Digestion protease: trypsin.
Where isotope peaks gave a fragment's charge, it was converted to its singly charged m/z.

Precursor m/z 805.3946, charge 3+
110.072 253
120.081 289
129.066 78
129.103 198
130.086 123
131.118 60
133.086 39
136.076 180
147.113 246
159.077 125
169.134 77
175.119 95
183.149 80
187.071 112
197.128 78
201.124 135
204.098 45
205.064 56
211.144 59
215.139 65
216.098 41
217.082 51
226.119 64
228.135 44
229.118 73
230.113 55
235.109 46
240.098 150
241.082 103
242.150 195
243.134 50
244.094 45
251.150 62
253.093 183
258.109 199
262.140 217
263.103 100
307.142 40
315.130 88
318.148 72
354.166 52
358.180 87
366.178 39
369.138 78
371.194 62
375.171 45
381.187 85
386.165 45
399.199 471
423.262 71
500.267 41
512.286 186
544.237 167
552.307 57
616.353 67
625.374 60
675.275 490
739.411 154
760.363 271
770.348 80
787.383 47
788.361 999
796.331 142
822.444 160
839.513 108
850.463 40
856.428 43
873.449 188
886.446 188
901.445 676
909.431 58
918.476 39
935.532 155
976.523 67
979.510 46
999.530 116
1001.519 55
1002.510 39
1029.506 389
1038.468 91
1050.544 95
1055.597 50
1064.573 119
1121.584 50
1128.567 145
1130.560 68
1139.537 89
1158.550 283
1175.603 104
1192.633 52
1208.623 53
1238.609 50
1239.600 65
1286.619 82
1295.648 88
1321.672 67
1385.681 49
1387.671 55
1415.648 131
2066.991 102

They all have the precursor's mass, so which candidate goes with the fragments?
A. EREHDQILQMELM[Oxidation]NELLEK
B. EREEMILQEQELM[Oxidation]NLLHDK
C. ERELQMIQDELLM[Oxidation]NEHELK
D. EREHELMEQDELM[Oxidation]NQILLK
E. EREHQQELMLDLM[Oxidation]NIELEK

EREEMILQEQELM[Oxidation]NLLHDK, choice B. Matched ions (b and y): 1 for A, 17 for B, 4 for C, 2 for D and 1 for E.

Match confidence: almost certain, 98%
Interpreted peaks: 147.113 y(1)+; 262.140 y(2)+; 399.199 y(3)+; 512.286 y(4)+; 739.411 y(6)+; 886.446 y(7)+; 999.530 y(8)+; 500.267 y(8)++; 1128.567 y(9)+; 1385.681 y(11)+; 544.237 b(4)+; 675.275 b(5)+; 788.361 b(6)+; 901.445 b(7)+; 1029.506 b(8)+; 1158.550 b(9)+; 1415.648 b(11)+; 129.103 y(1)-H2O+; 130.086 y(1)-NH3+; 381.187 y(3)-H2O+; 822.444 y(7)-CH4SO+; 935.532 y(8)-CH4SO+; 1064.573 y(9)-CH4SO+; 1192.633 y(10)-CH4SO+; 1239.600 y(10)-NH3+; 1321.672 y(11)-CH4SO+; 770.348 b(6)-H2O+; 760.363 a(6)+; 873.449 a(7)+; 1130.560 a(9)+; 215.139 internal EL-CO; 228.135 internal NL; 230.113 internal QE-CO; 240.098 internal QE-H2O; 242.150 internal LQ; 243.134 internal EL; 251.150 internal LH; 253.093 internal HD; 258.109 internal QE; 366.178 internal LHD; 371.194 internal LQE; 375.171 internal LM[Oxidation]N; 386.165 internal QEQ; 110.072 H immonium